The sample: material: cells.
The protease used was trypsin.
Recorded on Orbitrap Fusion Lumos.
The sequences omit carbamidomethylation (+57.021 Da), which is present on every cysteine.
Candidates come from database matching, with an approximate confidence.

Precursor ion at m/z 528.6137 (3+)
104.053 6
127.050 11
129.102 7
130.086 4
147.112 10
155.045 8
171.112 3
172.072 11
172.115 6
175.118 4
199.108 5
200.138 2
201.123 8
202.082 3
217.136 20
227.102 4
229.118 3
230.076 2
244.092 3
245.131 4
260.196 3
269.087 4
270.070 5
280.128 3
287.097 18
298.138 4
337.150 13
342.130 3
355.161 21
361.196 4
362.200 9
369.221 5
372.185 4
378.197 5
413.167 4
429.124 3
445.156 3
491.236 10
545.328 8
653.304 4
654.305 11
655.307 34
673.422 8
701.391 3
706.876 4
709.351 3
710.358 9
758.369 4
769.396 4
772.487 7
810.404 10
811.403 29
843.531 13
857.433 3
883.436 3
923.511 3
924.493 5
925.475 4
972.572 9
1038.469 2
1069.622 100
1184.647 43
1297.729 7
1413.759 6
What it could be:
1. GNDIDPEAVKGEVLK, 99%
Modified residues: none; Formula: C68H114N18O25; Explained intensity: 57%; Bond coverage: 11 of 14; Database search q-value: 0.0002; Residues the ladder does not order: G1-N2, G11-V13
Fragment annotation:
104.053 6 unassigned
127.050 11 unassigned
129.102 7 y1-H2O
130.086 4 y1-NH3
147.112 10 y1
155.045 8 b2-NH3
171.112 3 int. AV
172.072 11 b2
172.115 6 unassigned
175.118 4 unassigned
199.108 5 int. PE-CO
200.138 2 unassigned
201.123 8 int. DI-CO
202.082 3 int. ND-CO
217.136 20 unassigned
227.102 4 int. PE
229.118 3 int. DI
230.076 2 int. ND
244.092 3 unassigned
245.131 4 unassigned
260.196 3 y2
269.087 4 b3-H2O
270.070 5 b3-NH3
280.128 3 int. PEA-H2O
287.097 18 b3
298.138 4 int. PEA
337.150 13 unassigned
342.130 3 int. DPE
355.161 21 unassigned
361.196 4 unassigned
362.200 9 unassigned
369.221 5 unassigned
372.185 4 unassigned
378.197 5 unassigned
413.167 4 int. DPEA
429.124 3 unassigned
445.156 3 unassigned
491.236 10 unassigned
545.328 8 y5
653.304 4 unassigned
654.305 11 b13-NH3++
655.307 34 unassigned
673.422 8 y6
701.391 3 unassigned
706.876 4 y13++
709.351 3 unassigned
710.358 9 b14-H2O++
758.369 4 unassigned
769.396 4 unassigned
772.487 7 y7
810.404 10 unassigned
811.403 29 unassigned
843.531 13 y8
857.433 3 unassigned
883.436 3 unassigned
923.511 3 unassigned
924.493 5 unassigned
925.475 4 unassigned
972.572 9 y9
1038.469 2 unassigned
1069.622 100 y10
1184.647 43 y11
1297.729 7 y12
1413.759 6 unassigned